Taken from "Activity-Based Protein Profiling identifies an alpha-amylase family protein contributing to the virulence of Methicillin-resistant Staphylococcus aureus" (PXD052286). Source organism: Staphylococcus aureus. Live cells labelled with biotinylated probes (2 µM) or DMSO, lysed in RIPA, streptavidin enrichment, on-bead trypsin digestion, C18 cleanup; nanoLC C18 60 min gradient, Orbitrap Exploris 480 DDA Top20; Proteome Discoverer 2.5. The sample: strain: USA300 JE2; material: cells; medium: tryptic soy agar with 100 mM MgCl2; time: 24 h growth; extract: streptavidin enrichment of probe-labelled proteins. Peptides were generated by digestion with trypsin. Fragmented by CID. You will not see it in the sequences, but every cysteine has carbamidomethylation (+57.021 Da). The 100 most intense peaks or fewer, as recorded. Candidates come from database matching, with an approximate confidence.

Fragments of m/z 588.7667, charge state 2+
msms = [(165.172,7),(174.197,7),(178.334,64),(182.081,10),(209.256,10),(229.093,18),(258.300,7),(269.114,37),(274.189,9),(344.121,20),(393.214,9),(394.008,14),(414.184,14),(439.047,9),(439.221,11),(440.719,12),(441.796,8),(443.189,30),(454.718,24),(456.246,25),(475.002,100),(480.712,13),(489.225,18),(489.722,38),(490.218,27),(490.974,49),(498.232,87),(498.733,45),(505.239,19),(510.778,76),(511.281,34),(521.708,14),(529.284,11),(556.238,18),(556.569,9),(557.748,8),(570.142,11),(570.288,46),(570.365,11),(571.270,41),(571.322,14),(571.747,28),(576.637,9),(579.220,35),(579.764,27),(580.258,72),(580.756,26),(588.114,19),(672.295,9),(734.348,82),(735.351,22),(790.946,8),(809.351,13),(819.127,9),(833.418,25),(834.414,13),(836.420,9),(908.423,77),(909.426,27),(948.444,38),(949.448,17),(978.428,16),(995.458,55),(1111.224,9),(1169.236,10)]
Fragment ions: 182.08 -> y1, 269.11 -> y2, 505.24 -> y4, 734.35 -> y6, 833.42 -> y7, 948.44 -> y8, 229.09 -> b2, 344.12 -> b3, 443.19 -> b4, 672.30 -> b6, 809.35 -> b7, 908.42 -> b8, 454.72 -> b8(2+), 995.46 -> b9, 498.23 -> b9(2+), 978.43 -> b9-NH3, 489.23 -> b9-H2O(2+), 489.72 -> b9-NH3(2+), 579.76 -> precursor-H2O(2+), 580.26 -> precursor-NH3(2+), 498.73 -> b9(2+) 13C, 580.76 -> precursor-NH3(2+) 13C, 735.35 -> y6 13C, 834.41 -> y7 13C, 909.43 -> b8 13C, 949.45 -> y8 13C
Ranking:
  NNDVTQHVSY (99%)
PTMs: none | Molecular formula: C49H73N15O19 | Error: -1.6 ppm | Intensity explained: 51% | Bonds covered: 7 of 9 | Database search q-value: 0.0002 | From protein: Cytidylate kinase (cmk, P63805) | Observed mass: 1175.519 Da | Order not shown by the fragments: T5-Q6